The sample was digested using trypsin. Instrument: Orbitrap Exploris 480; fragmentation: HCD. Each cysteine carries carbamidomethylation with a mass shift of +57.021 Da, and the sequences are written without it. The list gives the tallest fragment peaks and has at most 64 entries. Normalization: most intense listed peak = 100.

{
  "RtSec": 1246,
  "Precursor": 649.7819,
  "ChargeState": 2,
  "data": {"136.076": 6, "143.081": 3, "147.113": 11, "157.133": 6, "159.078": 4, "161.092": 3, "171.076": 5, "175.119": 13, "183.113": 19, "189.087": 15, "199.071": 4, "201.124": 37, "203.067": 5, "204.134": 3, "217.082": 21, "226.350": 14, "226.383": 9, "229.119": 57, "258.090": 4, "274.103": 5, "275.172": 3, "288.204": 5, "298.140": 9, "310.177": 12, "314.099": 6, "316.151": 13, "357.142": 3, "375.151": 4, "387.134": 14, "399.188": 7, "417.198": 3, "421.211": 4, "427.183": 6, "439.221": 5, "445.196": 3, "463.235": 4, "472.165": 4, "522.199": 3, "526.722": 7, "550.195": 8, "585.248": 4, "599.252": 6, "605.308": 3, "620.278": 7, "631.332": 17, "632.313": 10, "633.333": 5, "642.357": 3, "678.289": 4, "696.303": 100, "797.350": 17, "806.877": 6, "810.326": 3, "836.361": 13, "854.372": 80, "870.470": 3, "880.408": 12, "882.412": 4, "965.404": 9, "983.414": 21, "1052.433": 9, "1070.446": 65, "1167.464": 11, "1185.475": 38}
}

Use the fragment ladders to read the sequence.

Precursor at m/z 649.7819 and 2+, hence neutral mass 1297.549 Da.

y ions: C-terminus first, starting mass water plus a proton (19.018):
y1 147.113: +128.095 = K
y2 310.177: +163.064 = Y
y3 439.221: +129.044 = E
y4 599.252: +160.031 = C(+57.02)
y5 696.303: +97.051 = P
y6 797.350: +101.047 = T
y7 854.372: +57.022 = G
y8 983.414: +129.042 = E
y9 1070.446: +87.032 = S
y10 1185.475: +115.029 = D
Subtracting the last y ion from MH+: 113.08 = L/I

b series (read from the N-terminus; start 1.007, a proton):
b2 229.119: +228.112 = perhaps D + L/I, or E + V, or M + P (order unknown)
b3 316.151: +87.032 = S
b4 445.196: +129.045 = E

Result: LDSEGTPCEYK, 1297.550 Da (calculated). The mass differences alone cannot distinguish L from I.

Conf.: 99%
What each peak is: {"147.11": "y1+", "310.18": "y2+", "439.22": "y3+", "599.25": "y4+", "696.30": "y5+", "797.35": "y6+", "854.37": "y7+", "983.41": "y8+", "1070.45": "y9+", "1185.48": "y10+", "229.12": "b2+", "316.15": "b3+", "445.20": "b4+", "421.21": "y3-H2O+", "678.29": "y5-H2O+", "836.36": "y7-H2O+", "965.40": "y8-H2O+", "1052.43": "y9-H2O+", "526.72": "y9-H2O++", "1167.46": "y10-H2O+", "298.14": "b3-H2O+", "427.18": "b4-H2O+", "585.25": "b6-H2O+", "201.12": "a2+", "417.20": "a4+", "159.08": "internal-GT", "189.09": "internal-SE-CO", "199.07": "internal-SE-H2O", "203.07": "internal-DS", "217.08": "internal-SE", "258.09": "internal-PC", "274.10": "internal-SEG", "375.15": "internal-SEGT", "387.13": "internal-PCE", "550.20": "internal-PCEY", "136.08": "Y immonium"}